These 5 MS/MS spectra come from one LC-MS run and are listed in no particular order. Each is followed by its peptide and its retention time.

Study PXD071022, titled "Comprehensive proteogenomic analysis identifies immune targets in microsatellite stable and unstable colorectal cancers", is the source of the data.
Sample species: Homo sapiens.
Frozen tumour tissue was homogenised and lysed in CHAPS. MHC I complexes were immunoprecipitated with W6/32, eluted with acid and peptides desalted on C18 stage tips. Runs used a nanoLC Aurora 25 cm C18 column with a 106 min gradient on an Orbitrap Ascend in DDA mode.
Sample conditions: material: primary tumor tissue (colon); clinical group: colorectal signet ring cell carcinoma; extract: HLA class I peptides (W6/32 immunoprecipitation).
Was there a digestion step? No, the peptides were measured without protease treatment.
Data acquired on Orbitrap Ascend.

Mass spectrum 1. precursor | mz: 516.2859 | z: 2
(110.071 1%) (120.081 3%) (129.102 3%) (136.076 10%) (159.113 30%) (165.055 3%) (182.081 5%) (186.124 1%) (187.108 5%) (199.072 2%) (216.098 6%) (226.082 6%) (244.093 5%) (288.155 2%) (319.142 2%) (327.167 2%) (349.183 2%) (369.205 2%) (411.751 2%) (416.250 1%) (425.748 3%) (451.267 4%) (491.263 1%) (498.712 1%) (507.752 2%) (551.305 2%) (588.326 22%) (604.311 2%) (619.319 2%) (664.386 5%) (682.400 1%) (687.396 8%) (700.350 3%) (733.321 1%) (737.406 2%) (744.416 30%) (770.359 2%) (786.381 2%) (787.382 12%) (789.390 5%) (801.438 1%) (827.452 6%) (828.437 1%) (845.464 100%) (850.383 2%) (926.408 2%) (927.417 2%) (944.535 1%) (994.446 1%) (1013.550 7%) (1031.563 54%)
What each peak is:
182.081,y1+ +Y
451.267,y3+ +RL
588.326,y4+ +H
687.396,y5+ +V
744.416,y6+ +G
845.464,y7+ +T
944.535,y8+ +V
187.108,b2+ +SV
288.155,b3+ +T
737.406,b7+
369.205,b7++
425.748,b8++ +L
827.452,y7-H2O+
828.437,y7-NH3+
327.167,b4-H2O+
159.113,a2+
1031.563,parent+
110.071,imm. H
136.076,imm. Y
Call: SVTGVHRLY, 0.99
RT: 41.3 min

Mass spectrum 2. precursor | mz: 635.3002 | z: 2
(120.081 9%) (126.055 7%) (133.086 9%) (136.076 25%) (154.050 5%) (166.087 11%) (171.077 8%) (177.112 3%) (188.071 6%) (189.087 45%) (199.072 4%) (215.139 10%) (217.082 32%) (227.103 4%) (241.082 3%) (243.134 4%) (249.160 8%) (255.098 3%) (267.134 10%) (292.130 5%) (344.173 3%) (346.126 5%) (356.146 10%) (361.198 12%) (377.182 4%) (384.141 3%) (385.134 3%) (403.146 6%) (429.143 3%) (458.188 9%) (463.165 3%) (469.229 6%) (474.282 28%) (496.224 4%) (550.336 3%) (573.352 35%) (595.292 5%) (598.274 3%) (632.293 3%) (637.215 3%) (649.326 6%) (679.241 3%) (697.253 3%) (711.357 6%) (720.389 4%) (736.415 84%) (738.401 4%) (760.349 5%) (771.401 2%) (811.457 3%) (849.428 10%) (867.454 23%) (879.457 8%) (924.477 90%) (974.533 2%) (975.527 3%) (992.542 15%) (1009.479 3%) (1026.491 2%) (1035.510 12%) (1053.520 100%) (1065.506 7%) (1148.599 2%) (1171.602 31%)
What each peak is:
361.198,y2+ +RW
474.282,y3+ +L
573.352,y4+ +V
736.415,y5+ +Y
867.454,y6+ +M
924.477,y7+ +G
1053.520,y8+ +E
217.082,b2+ +SE
346.126,b3+ +E
403.146,b4+ +G
697.253,b6+ +MY
1065.506,b9+ +VLR
344.173,y2-NH3+
1035.510,y8-H2O+
199.072,b2-H2O+
385.134,b4-H2O+
679.241,b6-H2O+
189.087,a2+
136.076,imm. Y
Call: SEEGMYVLRW, 0.99
RT: 102.0 min

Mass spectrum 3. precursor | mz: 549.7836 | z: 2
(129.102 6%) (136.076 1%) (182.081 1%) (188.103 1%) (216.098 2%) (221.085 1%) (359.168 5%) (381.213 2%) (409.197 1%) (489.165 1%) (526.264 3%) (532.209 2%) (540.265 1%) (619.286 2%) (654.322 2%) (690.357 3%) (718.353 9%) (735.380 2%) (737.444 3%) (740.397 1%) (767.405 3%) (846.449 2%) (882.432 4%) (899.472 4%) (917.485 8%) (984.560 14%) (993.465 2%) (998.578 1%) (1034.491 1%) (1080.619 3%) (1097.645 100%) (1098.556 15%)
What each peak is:
182.081,y1+ +Y
381.213,y3+ +KA
740.397,y6+ +PYV
359.168,b3+ +RSD
619.286,b5+ +PY
718.353,b6+ +V
846.449,b7+ +K
917.485,b8+ +A
899.472,b8-H2O+
690.357,a6+
1098.556,parent+
136.076,imm. Y
Call: RSDPYVKAY, 0.99
RT: 34.1 min

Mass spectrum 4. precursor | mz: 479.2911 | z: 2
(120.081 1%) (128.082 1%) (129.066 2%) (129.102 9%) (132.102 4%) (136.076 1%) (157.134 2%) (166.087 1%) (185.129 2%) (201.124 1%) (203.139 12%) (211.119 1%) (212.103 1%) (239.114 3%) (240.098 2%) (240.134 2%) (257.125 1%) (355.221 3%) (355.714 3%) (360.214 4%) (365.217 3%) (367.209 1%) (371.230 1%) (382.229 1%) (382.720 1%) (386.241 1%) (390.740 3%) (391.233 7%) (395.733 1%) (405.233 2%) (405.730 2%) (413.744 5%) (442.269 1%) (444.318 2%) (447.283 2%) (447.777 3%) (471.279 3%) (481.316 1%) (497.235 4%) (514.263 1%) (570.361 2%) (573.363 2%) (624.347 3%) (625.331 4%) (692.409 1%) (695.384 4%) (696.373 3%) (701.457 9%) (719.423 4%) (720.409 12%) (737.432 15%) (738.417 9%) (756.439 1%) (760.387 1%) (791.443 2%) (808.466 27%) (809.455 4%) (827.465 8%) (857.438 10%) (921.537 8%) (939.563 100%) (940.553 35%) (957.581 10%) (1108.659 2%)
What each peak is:
132.102,y1+ +L
203.139,y2+ +A
444.318,y4+ +KI
573.363,y5+ +E
701.457,y6+ +K
257.125,b2+ +QQ
514.263,b4+ +KE
413.744,b7++ +KIA
185.129,y2-H2O+
239.114,b2-H2O+
240.098,b2-NH3+
367.209,b3-H2O+
497.235,b4-NH3+
624.347,b5-H2O+
625.331,b5-NH3+
737.432,b6-H2O+
738.417,b6-NH3+
808.466,b7-H2O+
809.455,b7-NH3+
405.233,b7-NH3++
957.581,parent+
371.230,EKI internal
386.241,KEK internal
442.269,EKIA internal
Call: QQKEKIAL, 0.99
RT: 33.6 min

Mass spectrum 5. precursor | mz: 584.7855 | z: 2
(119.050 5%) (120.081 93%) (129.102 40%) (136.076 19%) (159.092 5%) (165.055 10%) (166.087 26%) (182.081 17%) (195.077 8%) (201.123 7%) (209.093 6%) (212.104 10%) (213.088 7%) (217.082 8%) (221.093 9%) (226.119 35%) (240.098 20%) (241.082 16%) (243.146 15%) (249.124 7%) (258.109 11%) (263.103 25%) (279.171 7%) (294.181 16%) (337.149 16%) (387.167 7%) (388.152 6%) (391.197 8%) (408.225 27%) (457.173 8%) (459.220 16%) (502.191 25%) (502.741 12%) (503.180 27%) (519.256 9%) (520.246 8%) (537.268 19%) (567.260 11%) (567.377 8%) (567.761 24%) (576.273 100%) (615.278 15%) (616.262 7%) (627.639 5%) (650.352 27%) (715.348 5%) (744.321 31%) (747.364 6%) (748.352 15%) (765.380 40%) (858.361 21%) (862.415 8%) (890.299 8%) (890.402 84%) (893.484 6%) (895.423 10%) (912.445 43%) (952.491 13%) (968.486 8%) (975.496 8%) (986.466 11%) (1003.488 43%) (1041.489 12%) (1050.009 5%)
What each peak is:
166.087,y1+ +F
294.181,y2+ +K
408.225,y3+ +N
537.268,y4+ +E
650.352,y5+ +L
765.380,y6+ +D
912.445,y7+ +F
1003.488,b8+
391.197,y3-NH3+
519.256,y4-H2O+
520.246,y4-NH3+
747.364,y6-H2O+
748.352,y6-NH3+
895.423,y7-NH3+
240.098,b2-NH3+
387.167,b3-NH3+
502.191,b4-NH3+
615.278,b5-NH3+
744.321,b6-NH3+
858.361,b7-NH3+
986.466,b8-NH3+
975.496,a8+
576.273,parent-NH3++
243.146,NK internal
263.103,FD internal
120.081,imm. F
Call: QQFDLENKF, 0.99
RT: 80.9 min